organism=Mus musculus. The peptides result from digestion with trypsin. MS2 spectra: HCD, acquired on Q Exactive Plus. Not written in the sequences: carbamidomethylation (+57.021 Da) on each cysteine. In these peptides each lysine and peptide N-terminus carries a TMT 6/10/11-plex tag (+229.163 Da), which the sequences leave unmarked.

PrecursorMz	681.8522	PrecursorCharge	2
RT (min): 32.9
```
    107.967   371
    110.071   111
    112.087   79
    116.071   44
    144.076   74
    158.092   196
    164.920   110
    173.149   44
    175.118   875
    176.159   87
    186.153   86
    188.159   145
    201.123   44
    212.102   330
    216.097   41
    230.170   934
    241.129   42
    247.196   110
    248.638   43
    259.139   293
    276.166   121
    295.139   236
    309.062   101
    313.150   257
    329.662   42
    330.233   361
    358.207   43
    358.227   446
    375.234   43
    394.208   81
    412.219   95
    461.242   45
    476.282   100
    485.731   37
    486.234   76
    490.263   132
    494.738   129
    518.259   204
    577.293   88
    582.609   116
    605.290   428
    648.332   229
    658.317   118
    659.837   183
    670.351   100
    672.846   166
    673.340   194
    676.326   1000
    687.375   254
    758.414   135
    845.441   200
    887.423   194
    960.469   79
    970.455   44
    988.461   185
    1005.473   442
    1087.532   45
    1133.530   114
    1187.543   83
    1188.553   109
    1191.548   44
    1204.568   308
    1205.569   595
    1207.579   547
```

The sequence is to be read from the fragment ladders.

For the precursor at m/z 681.8522 in charge state 2+, the neutral mass is 1361.690 Da.

The y ladder begins at 19.018 (water plus a proton) and is read from the C-terminus:
y1 175.118: +156.100 = R
y2 276.166: +101.048 = T
y3 375.234: +99.068 = V
y4 476.282: +101.048 = T
y6 687.375: +211.093 = perhaps N + P (order unknown)
y7 758.414: +71.039 = A
y8 845.441: +87.027 = S
y9 1005.473: +160.032 = C(+57.02)
From: last y ion; to: whole peptide (MH+); difference: 357.22 = Q with the terminal +229.16

With a proton (1.007) as the starting point, the b ladder from the N-terminus reads:
b1 358.227: +357.220 = Q with the terminal +229.16
b2 518.259: +160.032 = C(+57.02)
b3 605.290: +87.031 = S
b4 676.326: +71.036 = A
b6 887.423: +211.097 = perhaps N + P (order unknown)
b7 988.461: +101.038 = T
b8 1087.532: +99.071 = V
MH+ - H2O - last b ion: 257.15 = perhaps R + T (order unknown)

That gives QCSA{211.097}TVTR; these steps do not settle the rest.

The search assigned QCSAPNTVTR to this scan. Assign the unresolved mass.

PN accounts for the 211.097 gap (calc. 211.096).
Calculated mass 1361.692 Da; observed 1361.690 Da.

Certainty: 0.99
Assignments:
| m/z | ion |
|---|---|
| 112.09 | imm. R-NH3 |
| 158.09 | y1-NH3 |
| 175.12 | y1 |
| 201.12 | internal-TV |
| 212.10 | internal-PN |
| 216.10 | internal-NT |
| 230.17 | intact tag |
| 259.14 | y2-NH3 |
| 276.17 | y2 |
| 295.14 | internal-PNT-H2O |
| 313.15 | internal-PNT |
| 330.23 | a1 |
| 358.21 | y3-NH3 |
| 358.23 | b1 |
| 375.23 | y3 |
| 412.22 | internal-PNTV |
| 476.28 | y4 |
| 490.26 | a2 |
| 518.26 | b2 |
| 577.29 | a3 |
| 605.29 | b3 |
| 648.33 | a4 |
| 658.32 | b4-H2O |
| 670.35 | y6-NH3 |
| 672.85 | p-H2O^2 |
| 673.34 | p-NH3^2 |
| 676.33 | b4 |
| 687.38 | y6 |
| 758.41 | y7 |
| 845.44 | y8 |
| 887.42 | b6 |
| 960.47 | a7 |
| 970.46 | b7-H2O |
| 988.46 | b7 |
| 1005.47 | y9 |
| 1087.53 | b8 |